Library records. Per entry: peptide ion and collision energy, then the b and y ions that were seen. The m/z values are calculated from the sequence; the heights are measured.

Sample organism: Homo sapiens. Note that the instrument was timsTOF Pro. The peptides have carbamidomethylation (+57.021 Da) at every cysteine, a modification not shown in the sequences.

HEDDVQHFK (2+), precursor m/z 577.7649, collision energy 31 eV
267.109	100 b(2)
724.290	71 b(6)
497.163	61 b(4)
1017.464	55 y(8)
431.240	53 y(3)
861.349	47 b(7)

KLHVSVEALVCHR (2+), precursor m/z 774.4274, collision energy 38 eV
472.209	100 y(3)
571.277	74 y(4)
884.441	73 y(7)
983.509	68 y(8)
684.361	57 y(5)
793.457	53 b(7)
1169.609	52 y(10)
478.314	43 b(4)
755.398	32 y(6)
864.494	10 b(8)
1070.541	9 y(9)

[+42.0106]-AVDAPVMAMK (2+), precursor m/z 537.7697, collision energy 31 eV
797.386	100 b(8)
726.349	52 b(7)
349.190	43 y(3)
480.231	31 y(4)
928.427	27 b(9)
961.485	23 y(9)